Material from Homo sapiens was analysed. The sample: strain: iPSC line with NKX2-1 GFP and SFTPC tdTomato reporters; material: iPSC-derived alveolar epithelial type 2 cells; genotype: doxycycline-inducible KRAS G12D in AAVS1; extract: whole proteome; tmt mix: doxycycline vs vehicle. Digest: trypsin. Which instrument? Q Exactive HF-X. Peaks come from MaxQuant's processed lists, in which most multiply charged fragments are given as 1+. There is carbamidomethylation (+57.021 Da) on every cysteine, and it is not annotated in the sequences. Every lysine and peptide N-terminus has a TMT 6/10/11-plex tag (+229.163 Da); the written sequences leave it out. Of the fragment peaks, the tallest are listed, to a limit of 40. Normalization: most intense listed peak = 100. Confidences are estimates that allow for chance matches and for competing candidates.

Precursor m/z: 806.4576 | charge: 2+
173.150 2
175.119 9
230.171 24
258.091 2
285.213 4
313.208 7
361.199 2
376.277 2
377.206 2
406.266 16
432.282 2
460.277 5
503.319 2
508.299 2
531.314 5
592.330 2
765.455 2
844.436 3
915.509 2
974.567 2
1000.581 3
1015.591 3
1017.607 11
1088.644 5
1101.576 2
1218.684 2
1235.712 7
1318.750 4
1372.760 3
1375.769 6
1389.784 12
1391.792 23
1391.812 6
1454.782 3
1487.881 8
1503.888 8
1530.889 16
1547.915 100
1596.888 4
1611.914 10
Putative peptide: M[+15.9949]FAPTKTWR
Confidence in the match: 90%
Mods: oxidation on M1 | Chemical formula: C69[13C]8H120N16[15N]2O17S | Precursor mass error: -0.1 ppm | Matched intensity: 26% | Backbone bonds with an ion: 5 of 8 | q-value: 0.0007
What each peak is: tag ion 230.171 | y6 1017.607 | parent 1611.914 | y1 175.119 | y8 1235.712 | b3-CH4SO 531.314 | b2-CH4SO 460.277 | y7 1088.644 | y6-NH3 1000.581 | y2 361.199 | y8-NH3 1218.684 | b1 377.206